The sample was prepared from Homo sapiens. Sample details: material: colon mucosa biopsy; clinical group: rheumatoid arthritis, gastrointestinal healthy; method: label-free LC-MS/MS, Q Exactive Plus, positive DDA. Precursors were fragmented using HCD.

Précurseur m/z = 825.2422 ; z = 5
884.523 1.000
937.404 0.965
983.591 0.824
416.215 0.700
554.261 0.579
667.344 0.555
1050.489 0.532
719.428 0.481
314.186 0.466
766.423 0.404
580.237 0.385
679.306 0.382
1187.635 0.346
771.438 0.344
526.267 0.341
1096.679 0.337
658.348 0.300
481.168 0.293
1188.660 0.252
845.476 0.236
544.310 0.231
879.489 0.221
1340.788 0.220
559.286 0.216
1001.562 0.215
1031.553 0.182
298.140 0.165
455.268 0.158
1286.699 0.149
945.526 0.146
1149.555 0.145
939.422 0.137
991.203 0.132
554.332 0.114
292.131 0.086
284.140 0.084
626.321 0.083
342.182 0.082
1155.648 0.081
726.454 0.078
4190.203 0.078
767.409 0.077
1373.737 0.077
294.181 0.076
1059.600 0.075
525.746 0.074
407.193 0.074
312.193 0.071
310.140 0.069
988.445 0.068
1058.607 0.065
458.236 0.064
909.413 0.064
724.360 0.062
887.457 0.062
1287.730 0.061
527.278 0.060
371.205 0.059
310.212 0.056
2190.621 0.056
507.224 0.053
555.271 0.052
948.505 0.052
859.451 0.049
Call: (carb)-QSFVYKKDGNFLKLPDTDC(cam)RQTPPFLVLLVTSSHK (prob. 90%)
Elemental formula: C187H293N49O54S
Theoretical neutral mass: 4121.1408 Da
Bonds covered: 10 of 34
Source protein: Beta-1,3-galactosyltransferase 5 (B3GALT5, Q9Y2C3)
Residues: 34-68
Organism: Homo sapiens
Residues the ladder does not order: Q1-T22, P24-F25, S33-K35
Assigned peaks:
| m/z | ion |
|---|---|
| 342.182 | internal PPF |
| 371.205 | y3 |
| 455.268 | internal PPFL |
| 458.236 | y4 |
| 554.332 | internal PPFLV |
| 559.286 | y5 |
| 658.348 | y6 |
| 719.428 | y13²⁺ |
| 771.438 | y7 |
| 884.523 | y8 |
| 983.591 | y9 |
| 1096.679 | y10 |
| 1340.788 | y12 |